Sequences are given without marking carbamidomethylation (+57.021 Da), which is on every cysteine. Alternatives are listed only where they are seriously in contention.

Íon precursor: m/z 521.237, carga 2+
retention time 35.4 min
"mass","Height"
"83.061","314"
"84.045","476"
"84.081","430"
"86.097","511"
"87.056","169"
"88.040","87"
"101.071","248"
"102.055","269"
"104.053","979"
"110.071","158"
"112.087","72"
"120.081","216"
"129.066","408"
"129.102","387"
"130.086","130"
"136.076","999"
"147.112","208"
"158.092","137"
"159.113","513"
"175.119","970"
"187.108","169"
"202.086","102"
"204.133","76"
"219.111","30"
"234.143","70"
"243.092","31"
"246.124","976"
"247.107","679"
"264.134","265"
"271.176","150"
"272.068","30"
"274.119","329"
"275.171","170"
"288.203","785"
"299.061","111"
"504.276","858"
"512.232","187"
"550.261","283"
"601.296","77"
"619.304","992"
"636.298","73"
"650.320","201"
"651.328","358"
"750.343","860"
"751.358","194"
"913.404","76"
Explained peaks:
175.12 y1
288.20 y2
504.28 y4
619.30 y5
750.34 y6
913.40 y7
158.09 y1-NH3
271.18 y2-NH3
601.30 y5-H2O
274.12 b2-H2O
101.07 a1
264.13 a2
512.23 precursor-H2O++
84.05 imm. E-H2O
86.10 imm. L/I
88.04 imm. D
102.06 imm. E
104.05 imm. M
112.09 imm. R-NH3
136.08 imm. Y
Candidate sequences:
1) QYMDSEIR (confident)
Molecular formula: C43H68N12O16S
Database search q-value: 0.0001
Neutral mass: 1040.459 Da
Order not shown by the fragments: S5-E6

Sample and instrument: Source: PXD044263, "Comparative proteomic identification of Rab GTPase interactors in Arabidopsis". The sample comes from Arabidopsis thaliana. Recorded for this sample: strain: Col-0; material: roots; treatment: naphthyl acetic acid; dose: 5 µM; time: 3 days after treatment (17 days growth); medium: 0.3x Murashige and Skoog, 1% sucrose, liquid; extract: anti-GFP co-immunoprecipitation of crosslinked microsomes. Proteins were proteolysed with trypsin. The mass spectrometer used for acquisition was Q Exactive.